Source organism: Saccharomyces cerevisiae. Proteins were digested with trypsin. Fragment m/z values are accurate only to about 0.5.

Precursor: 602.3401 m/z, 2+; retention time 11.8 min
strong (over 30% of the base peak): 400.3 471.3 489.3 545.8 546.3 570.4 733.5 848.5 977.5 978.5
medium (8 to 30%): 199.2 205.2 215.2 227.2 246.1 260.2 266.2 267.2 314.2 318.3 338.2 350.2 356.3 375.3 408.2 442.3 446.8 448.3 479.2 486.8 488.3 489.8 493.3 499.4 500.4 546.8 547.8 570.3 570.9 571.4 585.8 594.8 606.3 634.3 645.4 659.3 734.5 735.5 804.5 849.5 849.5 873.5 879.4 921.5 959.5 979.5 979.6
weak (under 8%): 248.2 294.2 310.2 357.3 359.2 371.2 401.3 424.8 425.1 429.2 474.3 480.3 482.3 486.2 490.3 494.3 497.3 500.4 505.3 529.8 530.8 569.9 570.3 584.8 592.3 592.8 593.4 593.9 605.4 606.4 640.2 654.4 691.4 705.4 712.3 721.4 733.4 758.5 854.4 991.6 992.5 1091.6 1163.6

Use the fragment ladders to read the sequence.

Precursor at m/z 602.3401 and 2+, hence neutral mass 1202.666 Da.

y series from the C-terminal end, starting value H2O + H+ (19.018):
y 400.3: +381.3 = a stretch that the mass alone does not identify
y 499.4: +99.1 = V
y 570.4: +71.0 = A
y 733.5: +163.1 = Y
y 848.5: +115.0 = D
y 977.5: +129.0 = E
From the final y ion to the whole peptide (MH+): 226.2 = maybe E + P, or L/I + L/I; order not shown

b ladder as read from the N-terminus, with a proton (1.007) as the base:
b2 227.2: +226.2 = maybe E + P, or L/I + L/I; order not shown
b3 356.3: +129.1 = E
b4 471.3: +115.0 = D
b5 634.3: +163.0 = Y
b6 705.4: +71.1 = A
b7 804.5: +99.1 = V
Going from the last b ion to the whole peptide (MH+ minus water): 381.2 = a stretch that the mass alone does not identify

That gives [gap 226.2]EDYAV[gap 381.3]; these steps do not settle the rest.

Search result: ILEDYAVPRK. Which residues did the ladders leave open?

Gap 226.2 -> IL (226.168)
Gap 381.3 -> PRK (381.249)
Whole peptide: calculated 1202.666 Da, measured 1202.666.

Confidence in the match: almost certain
Interpreted peaks: [(199.2, "a2"), (227.2, "b2"), (338.2, "b3-H2O"), (356.3, "b3"), (400.3, "y3"), (401.3, "y3 13C"), (424.8, "y7²⁺"), (471.3, "b4"), (482.3, "y4-NH3"), (489.3, "y8²⁺"), (499.4, "y4"), (500.4, "y4 13C"), (545.8, "y9²⁺"), (570.4, "y5"), (606.3, "a5"), (634.3, "b5"), (705.4, "b6"), (733.5, "y6"), (734.5, "y6 13C"), (804.5, "b7"), (848.5, "y7"), (849.5, "y7 13C"), (873.5, "a8"), (959.5, "y8-H2O"), (977.5, "y8"), (978.5, "y8 13C")]